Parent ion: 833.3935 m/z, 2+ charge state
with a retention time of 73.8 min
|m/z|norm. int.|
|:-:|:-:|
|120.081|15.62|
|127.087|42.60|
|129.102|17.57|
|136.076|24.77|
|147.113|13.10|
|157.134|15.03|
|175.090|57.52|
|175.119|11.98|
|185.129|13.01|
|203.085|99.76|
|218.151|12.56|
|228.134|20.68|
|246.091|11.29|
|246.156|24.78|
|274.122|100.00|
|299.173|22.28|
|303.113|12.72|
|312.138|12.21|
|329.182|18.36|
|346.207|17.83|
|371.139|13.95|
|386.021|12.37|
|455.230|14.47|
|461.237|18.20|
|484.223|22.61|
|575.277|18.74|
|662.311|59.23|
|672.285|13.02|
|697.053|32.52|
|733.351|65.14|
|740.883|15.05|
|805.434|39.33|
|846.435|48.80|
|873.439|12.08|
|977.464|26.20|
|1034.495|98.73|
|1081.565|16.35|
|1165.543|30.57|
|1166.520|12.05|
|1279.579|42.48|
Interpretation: AMALNMGMLASNDQAK [near certain]
Modified residues: none
Mass error: +2.4 ppm
Backbone bonds with an ion: 13 of 15
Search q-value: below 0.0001
From protein: 2-oxoglutarate/malate translocase OMT (BN1205_021420, B6KDT4)
Position in protein: 201-216
Stretches of unproven order: A1-M2, G7-M8
Peak annotations: 129.102 is y1-H2O | 147.113 is y1 | 157.134 is internal AL-CO | 175.090 is a2 | 185.129 is internal AL | 203.085 is b2 | 218.151 is y2 | 228.134 is internal LN | 246.091 is internal NM | 274.122 is b3 | 299.173 is internal ALN | 303.113 is internal NMG | 329.182 is y3-NH3 | 346.207 is y3 | 461.237 is y4 | 484.223 is b5-NH3 | 575.277 is y5 | 662.311 is y6 | 672.285 is b7-NH3 | 733.351 is y7 | 846.435 is y8 | 1034.495 is y10 | 1165.543 is y11 | 1279.579 is y12

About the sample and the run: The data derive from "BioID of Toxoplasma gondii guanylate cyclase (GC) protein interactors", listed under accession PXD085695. Source organism: Toxoplasma gondii RH. Protease used: trypsin. Mass spectrometer: Q Exactive.